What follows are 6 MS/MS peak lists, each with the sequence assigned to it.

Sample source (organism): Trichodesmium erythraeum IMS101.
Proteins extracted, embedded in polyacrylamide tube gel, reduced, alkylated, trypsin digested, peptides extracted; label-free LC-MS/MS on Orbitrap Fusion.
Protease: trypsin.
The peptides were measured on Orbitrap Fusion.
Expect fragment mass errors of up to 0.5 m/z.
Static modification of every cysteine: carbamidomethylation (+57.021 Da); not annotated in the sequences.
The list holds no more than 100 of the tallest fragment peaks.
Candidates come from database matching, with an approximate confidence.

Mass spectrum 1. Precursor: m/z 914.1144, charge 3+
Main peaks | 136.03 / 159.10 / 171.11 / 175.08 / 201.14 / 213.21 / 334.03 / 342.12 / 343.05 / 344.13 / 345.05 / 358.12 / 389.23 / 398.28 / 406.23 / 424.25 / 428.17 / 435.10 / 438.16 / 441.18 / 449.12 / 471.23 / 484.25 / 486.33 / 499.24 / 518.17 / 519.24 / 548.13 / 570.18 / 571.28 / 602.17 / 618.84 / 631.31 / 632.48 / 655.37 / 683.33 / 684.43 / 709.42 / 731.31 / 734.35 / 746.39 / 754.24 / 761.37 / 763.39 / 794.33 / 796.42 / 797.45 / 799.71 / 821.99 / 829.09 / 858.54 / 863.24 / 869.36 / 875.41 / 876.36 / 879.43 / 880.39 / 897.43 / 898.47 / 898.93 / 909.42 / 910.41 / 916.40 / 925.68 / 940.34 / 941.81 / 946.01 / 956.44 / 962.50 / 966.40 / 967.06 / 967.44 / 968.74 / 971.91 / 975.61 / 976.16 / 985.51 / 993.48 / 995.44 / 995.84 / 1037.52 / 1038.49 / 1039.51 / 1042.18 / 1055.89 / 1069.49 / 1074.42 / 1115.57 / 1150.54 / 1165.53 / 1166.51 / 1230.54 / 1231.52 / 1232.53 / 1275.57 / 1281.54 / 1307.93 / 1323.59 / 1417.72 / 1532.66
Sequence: RGAGEVLLTSMDADGTQAGYDLELTR as its M+1 isotope - 0.99
Modified residues: none
Bonds covered: 18 of 25
Stretches of unproven order: R1-G4, S10-M11, A13-D14, G15-T16, L24-T25
Fragment matches:
mz,ion
1037.52,y9
966.40,y8
796.42,b8
631.31,y5
518.17,y4
683.33,b7
746.39,y6
570.18,b6
916.40,b19^2
1038.49,y9+i
797.45,b8+i
342.12,b4
1115.57,b11
471.23,b5
1165.53,y10
1230.54,b12
175.08,y1
389.23,y3
571.28,b6+i
897.43,b9
879.43,b9-18
1323.59,y12
449.12,b9^2
136.03,immonium Y
909.42,y7

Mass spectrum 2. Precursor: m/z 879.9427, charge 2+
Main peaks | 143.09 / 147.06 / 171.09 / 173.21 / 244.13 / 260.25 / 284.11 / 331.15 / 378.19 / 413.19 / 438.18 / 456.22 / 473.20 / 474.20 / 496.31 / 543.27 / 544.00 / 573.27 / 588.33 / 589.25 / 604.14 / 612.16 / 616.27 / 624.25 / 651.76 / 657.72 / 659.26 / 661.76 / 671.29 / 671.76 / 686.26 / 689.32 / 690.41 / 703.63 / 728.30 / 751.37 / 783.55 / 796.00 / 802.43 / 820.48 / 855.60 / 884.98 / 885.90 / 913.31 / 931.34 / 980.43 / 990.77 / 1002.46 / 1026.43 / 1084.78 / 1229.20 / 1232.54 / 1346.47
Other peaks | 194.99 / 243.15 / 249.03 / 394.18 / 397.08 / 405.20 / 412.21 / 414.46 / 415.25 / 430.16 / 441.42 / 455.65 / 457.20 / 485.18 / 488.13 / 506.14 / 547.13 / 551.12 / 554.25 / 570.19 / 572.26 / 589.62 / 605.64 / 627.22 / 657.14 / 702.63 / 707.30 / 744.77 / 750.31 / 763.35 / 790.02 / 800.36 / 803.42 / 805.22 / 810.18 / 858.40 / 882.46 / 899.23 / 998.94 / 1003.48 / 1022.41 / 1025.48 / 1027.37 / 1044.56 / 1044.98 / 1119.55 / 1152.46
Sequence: GIIENDDAEITN(deam)NVIK - 0.90 / GIIENDDAEITNN(deam)VIK - 0.10
Localization is not certain.
Modified residues: deamidation on N12
Bonds covered: 12 of 15
Stretches of unproven order: G1-I2, N13-V14
Fragment matches, assuming the first:
mz,ion
689.32,y6
588.33,y5
473.20,y4
931.34,y8
802.43,y7
284.11,b3
171.09,b2
1232.54,y11
690.41,y6+i
147.06,y1
143.09,a2
1002.46,y9
413.19,b4
260.25,y2
624.25,b6-18
456.22,y4-17
671.29,y6-18
1346.47,y12
243.15,y2-17
1003.48,y9+i
803.42,y7+i

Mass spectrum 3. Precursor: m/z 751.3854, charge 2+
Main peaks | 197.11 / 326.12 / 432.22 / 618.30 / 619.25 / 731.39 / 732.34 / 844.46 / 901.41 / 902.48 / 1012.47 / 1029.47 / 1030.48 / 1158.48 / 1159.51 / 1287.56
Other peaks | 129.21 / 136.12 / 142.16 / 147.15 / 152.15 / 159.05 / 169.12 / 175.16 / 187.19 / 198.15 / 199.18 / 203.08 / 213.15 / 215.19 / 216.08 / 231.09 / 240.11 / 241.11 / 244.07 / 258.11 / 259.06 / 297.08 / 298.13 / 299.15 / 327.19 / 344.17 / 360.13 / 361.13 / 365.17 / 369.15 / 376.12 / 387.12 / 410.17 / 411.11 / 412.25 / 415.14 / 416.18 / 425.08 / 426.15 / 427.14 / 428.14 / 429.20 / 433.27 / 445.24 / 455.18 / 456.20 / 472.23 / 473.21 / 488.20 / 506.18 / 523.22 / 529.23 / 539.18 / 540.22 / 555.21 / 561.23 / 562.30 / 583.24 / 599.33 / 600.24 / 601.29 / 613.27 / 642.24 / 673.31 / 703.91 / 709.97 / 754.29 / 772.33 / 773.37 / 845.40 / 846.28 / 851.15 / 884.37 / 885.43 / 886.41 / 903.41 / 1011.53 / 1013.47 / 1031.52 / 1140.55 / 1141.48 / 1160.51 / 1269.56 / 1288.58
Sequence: LTEEQGLLGEAWR - 0.99
Modified residues: none
Bonds covered: 10 of 12
Termini: one end was not made by the enzyme
Stretches of unproven order: L1-T2, A11-W12
Fragment matches:
mz,ion
901.41,y8
618.30,y5
731.39,y6
1029.47,y9
902.48,y8+i
1158.48,y10
732.34,y6+i
844.46,y7
1287.56,y11
432.22,y3
1012.47,y9-17
1030.48,y9+i
1159.51,y10+i
197.11,b2-18
619.25,y5+i
326.12,b3-18
187.19,a2
175.16,y1
1288.58,y11+i
215.19,b2
561.23,y4
344.17,b3
845.40,y7+i
1011.53,y9-18
473.21,b4
433.27,y3+i
159.05,immonium W
1013.47,y9-17+i
754.29,b7-17
1140.55,y10-18
562.30,y4+i
583.24,b5-18
455.18,b4-18
445.24,a4
1269.56,y11-18

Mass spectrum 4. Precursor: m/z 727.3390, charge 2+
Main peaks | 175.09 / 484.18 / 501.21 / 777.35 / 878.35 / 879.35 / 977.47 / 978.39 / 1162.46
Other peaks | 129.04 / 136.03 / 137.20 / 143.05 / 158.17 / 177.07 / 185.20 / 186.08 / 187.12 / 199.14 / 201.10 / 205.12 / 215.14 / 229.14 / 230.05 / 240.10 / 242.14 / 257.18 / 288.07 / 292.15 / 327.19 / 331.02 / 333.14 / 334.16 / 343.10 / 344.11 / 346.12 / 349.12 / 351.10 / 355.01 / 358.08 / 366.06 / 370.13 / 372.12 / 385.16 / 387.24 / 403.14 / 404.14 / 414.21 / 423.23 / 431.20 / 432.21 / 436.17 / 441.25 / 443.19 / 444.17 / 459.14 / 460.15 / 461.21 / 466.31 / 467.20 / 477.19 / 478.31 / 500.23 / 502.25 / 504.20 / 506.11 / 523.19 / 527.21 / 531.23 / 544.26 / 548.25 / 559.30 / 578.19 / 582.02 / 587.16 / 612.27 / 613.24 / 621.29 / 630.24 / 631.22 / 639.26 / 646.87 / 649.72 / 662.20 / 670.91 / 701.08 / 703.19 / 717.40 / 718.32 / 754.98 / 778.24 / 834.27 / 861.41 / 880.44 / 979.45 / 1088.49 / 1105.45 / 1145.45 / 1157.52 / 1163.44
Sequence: SGFGQVTFEPNDR - 0.99
Modified residues: none
Bonds covered: 9 of 12
Termini: one end was not made by the enzyme
Stretches of unproven order: S1-F3, N11-D12
Fragment matches:
mz,ion
878.35,y7
501.21,y4
977.47,y8
879.35,y7+i
777.35,y6
1162.46,y10
978.39,y8+i
175.09,y1
484.18,y4-17
502.25,y4+i
630.24,y5
1163.44,y10+i
292.15,b3
349.12,b4
459.14,b5-18
778.24,y6+i
612.27,y5-18
1105.45,y9
477.19,b5
331.02,b4-18
1145.45,y10-17
387.24,y3-17
1088.49,y9-17
559.30,b6-17
158.17,y1-17
404.14,y3
548.25,a6

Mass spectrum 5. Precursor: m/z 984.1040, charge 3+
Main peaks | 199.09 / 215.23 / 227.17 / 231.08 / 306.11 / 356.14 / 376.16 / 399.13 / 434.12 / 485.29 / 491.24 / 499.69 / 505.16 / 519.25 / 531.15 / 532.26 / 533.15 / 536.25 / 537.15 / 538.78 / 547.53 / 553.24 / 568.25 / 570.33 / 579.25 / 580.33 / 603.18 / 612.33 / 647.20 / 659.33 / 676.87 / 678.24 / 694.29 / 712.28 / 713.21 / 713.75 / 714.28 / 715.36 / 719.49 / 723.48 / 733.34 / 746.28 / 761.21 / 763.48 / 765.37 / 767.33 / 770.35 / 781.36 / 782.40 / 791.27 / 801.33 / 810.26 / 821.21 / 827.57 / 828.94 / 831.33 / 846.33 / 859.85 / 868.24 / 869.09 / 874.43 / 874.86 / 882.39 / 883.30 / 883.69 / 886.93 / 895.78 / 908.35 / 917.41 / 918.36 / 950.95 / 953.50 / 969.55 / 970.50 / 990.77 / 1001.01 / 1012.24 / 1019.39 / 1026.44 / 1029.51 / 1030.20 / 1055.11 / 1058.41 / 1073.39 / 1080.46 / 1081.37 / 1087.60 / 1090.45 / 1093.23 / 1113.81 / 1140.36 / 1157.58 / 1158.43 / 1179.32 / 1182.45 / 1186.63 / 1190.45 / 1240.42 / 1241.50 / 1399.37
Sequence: RNYYN(deam)GVTGVDTFGTM(ox)QFTSDFQER - 0.95
Modified residues: deamidation on N5 and oxidation on M16
Bonds covered: 12 of 24
Stretches of unproven order: R1-Y3, Y4-N5, G6-V7, V10-D11, T12-M16, F22-R25
Fragment matches:
mz,ion
712.28,b5
882.39,y7
781.36,y6
1026.44,b9
1240.42,b11
969.55,b8
713.21,b5+i
868.24,b7
694.29,y5
1241.50,b11+i
434.12,b3
485.29,b8^2
883.30,y7+i
869.09,b7+i
1186.63,b21^2
1029.51,y8
1157.58,y9

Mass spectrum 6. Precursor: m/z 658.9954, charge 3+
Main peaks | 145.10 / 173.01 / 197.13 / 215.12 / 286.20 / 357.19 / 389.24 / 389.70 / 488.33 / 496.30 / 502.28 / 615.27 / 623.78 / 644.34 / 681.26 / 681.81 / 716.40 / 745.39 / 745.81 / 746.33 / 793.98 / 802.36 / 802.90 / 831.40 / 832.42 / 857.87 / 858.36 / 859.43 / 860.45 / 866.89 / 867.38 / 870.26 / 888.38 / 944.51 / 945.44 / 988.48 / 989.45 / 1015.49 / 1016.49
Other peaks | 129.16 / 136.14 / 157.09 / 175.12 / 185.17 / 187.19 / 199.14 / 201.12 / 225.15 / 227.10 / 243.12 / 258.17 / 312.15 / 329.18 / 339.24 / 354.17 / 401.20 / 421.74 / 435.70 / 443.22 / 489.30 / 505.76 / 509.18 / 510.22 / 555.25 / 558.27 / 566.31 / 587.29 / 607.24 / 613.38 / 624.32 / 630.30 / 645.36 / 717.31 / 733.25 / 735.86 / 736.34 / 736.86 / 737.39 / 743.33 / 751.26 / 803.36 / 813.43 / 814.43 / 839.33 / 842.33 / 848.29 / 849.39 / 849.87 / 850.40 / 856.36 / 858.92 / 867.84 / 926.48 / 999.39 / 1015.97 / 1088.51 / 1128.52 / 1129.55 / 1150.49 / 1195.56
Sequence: EIELEDHVENTGVSLIR and a sodium ion in place of a proton (+21.982 Da), position not fixed by the fragments - 0.90
Fragment matches:
mz,ion
866.89,y15^2
215.12,a2
745.81,y13^2
644.34,y6
802.36,y14^2
988.48,y9
488.33,y4
888.38,b7
745.39,y7
681.26,y12^2
989.45,y9+i
175.12,y1
645.36,y6+i
587.29,y5
201.12,y3^2
733.25,b6-18
401.20,y3
225.15,b2-18
489.30,y4+i
243.12,b2
157.09,y1-18
354.17,b3-18
751.26,b6